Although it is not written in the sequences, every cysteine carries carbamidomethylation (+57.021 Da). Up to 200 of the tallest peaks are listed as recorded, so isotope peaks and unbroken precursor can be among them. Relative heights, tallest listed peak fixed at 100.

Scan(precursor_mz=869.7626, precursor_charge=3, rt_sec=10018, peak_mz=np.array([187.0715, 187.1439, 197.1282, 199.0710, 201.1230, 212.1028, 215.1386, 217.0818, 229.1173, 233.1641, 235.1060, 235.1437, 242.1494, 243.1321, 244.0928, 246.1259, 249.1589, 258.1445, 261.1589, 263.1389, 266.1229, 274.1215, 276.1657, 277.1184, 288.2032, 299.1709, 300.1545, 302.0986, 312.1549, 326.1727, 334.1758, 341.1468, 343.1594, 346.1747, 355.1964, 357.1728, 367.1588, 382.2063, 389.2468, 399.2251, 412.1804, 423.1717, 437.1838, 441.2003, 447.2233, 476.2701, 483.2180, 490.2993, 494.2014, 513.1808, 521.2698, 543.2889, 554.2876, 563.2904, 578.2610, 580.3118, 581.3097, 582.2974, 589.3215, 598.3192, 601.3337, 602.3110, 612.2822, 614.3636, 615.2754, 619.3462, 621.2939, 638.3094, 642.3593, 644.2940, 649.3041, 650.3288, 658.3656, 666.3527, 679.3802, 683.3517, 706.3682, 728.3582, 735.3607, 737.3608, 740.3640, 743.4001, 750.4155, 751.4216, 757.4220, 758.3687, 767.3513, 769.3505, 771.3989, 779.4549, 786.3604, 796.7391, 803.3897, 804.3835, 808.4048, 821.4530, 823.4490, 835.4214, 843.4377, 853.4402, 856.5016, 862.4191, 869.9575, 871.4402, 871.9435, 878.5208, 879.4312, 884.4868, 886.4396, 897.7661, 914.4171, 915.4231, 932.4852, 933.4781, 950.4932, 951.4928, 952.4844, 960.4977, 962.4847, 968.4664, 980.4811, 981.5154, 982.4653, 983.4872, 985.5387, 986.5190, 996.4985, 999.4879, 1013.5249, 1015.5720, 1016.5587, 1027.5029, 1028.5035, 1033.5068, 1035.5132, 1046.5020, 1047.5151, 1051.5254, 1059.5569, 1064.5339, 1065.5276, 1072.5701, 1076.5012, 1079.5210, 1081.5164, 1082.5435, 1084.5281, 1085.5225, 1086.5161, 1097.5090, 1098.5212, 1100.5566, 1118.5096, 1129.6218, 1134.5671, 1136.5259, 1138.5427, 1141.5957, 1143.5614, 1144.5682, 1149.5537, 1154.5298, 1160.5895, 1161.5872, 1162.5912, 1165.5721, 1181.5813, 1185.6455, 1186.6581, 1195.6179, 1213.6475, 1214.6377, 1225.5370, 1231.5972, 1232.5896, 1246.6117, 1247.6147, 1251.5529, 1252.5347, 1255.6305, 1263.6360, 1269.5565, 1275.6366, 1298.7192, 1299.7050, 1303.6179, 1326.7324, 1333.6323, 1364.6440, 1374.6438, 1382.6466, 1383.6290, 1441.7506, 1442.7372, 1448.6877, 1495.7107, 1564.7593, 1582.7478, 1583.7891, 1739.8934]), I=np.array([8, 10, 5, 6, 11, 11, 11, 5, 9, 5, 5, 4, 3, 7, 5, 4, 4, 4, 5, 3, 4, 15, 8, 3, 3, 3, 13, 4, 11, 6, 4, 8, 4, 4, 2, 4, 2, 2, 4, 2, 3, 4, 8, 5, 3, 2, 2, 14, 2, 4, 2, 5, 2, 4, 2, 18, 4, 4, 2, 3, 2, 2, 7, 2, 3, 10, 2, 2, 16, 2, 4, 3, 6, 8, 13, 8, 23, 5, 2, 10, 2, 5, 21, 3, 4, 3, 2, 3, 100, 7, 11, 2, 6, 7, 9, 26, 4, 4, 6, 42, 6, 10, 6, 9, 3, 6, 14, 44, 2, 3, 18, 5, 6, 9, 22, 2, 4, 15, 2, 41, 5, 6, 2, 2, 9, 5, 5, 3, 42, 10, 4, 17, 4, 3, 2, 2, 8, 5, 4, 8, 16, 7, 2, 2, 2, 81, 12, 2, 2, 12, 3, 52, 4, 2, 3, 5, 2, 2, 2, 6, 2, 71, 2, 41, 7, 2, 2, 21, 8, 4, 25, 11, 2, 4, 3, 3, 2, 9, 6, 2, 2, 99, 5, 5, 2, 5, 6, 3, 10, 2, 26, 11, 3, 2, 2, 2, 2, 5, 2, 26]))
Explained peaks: 580.3118 = y4+, 679.3802 = y5+, 750.4155 = y6+, 821.4530 = y7+, 950.4932 = y8+, 1064.5339 = y9+, 1161.5872 = y10+, 1275.6366 = y11+, 638.3094 = y11++, 1246.6117 = y22++, 187.0715 = b2+, 300.1545 = b3+, 447.2233 = b4+, 578.2610 = b5+, 649.3041 = b6+, 786.3604 = b7+, 914.4171 = b8+, 1027.5029 = b9+, 1084.5281 = b10+, 1231.5972 = b11+, 563.2904 = y4-NH3+, 932.4852 = y8-H2O+, 933.4781 = y8-NH3+, 1047.5151 = y9-NH3+, 1143.5614 = y10-H2O+, 1144.5682 = y10-NH3+, 758.3687 = a7+, 581.3097 = y4+ M+1, 751.4216 = y6+ M+1, 915.4231 = b8+ M+1, 951.4928 = y8+ M+1, 1028.5035 = b9+ M+1, 1085.5225 = b10+ M+1, 1162.5912 = y10+ M+1
Proposed peptides:
1) DALFMAHQLGFTNPNEAAVYIER	99%
Mods: none
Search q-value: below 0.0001
From protein: Succinate--CoA ligase [ADP-forming] subunit beta, mitochondrial (A0A3Q0KS94)
Organism: Schistosoma mansoni
Neutral mass: 2606.266 Da
Order taken from the database: Y20-R23

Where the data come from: The sample was obtained from Schistosoma mansoni. Sample details: material: male head; time: adult, 45 days after mouse infection; sex: male. The proteins had been digested by trypsin.